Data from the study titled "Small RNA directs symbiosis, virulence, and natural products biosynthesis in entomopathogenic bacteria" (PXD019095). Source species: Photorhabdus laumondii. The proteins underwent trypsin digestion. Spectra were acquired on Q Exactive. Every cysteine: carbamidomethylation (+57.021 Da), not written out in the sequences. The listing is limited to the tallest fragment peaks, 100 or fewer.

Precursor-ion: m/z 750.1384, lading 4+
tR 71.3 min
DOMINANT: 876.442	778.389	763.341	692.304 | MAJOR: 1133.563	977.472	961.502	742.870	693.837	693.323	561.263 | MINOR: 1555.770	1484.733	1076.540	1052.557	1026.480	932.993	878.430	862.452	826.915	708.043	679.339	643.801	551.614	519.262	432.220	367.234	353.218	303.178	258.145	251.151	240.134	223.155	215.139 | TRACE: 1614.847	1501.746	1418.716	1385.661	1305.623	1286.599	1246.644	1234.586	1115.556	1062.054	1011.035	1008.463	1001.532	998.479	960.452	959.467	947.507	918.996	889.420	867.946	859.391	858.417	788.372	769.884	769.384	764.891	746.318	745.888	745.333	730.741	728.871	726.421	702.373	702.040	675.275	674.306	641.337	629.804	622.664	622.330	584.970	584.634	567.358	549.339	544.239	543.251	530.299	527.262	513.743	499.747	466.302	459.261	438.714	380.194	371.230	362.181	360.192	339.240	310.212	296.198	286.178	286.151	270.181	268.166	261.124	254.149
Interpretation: HLEFFNTHPYVVAPVLGVTLAMEEQR
Confidence: almost certain, 99%
Modified residues: none | Formula: C138H209N35O38S | Theoretical neutral mass: 2996.5218 Da | Precursor mass error: +0.9 ppm | Share of listed intensity explained: 75% | Backbone bonds with an ion: 21 of 25 | Protein: PTS mannose transporter subunit IID (manZ, A0A6L9JXA6) | Taxon: Photorhabdus laumondii | Measured neutral mass: 2996.524 Da
Ions assigned:
- b13^2, 778.389
- y6, 763.341
- y5, 692.304
- y8, 977.472
- b12^2, 742.870
- b17^2, 961.502
- y4, 561.263
- y10, 1133.563
- int(GVT-H2O), 240.134
- b16^2, 932.993
- y2, 303.178
- b14^2, 826.915
- b13, 1555.770
- b2, 251.151
- y3, 432.220
- b8, 1026.480
- b10^2, 643.801
- b19^3, 708.043
- int(VVAP), 367.234
- int(TL), 215.139
- int(GVT), 258.145
- b19-H2O^2, 1052.557
- a2, 223.155
- b12, 1484.733
- y9, 1076.540
- b14^3, 551.614
- b13^3, 519.262
- y6-NH3, 746.318
- y11, 1246.644
- int(PVL), 310.212
- b17^3, 641.337
- b16^3+i, 622.664
- b8^2, 513.743
- b11, 1385.661
- y10-H2O, 1115.556
- int(LGVT), 371.230
- b18^2, 1011.035
- int(VAP), 268.166
- b3, 380.194
- b7, 889.420
- int(PYVVA), 530.299
- y2-NH3, 286.151
- y6-H2O, 745.333
- int(TLA), 286.178
- b16^3, 622.330
- y8-NH3, 960.452
- b4, 527.262
- y5-NH3, 675.275
- b15^3+i, 584.970
- b8-H2O, 1008.463
- int(PYV), 360.192
- y8-H2O, 959.467
- b3-H2O, 362.181
- b13-H2O^2+i, 769.884
- b15^3, 584.634
- y4-H2O, 543.251
- b10, 1286.599
- a8, 998.479
- int(PVLGV), 466.302
- int(PY), 261.124
- int(PYVV), 459.261
- y4-NH3, 544.239
- b13-H2O^2, 769.384
- int(PVLGVT), 567.358
- y7-H2O, 858.417
- int(VVA), 270.181
- y7-NH3, 859.391
- b6, 788.372
- precursor-NH3^4, 745.888
- y7^2, 438.714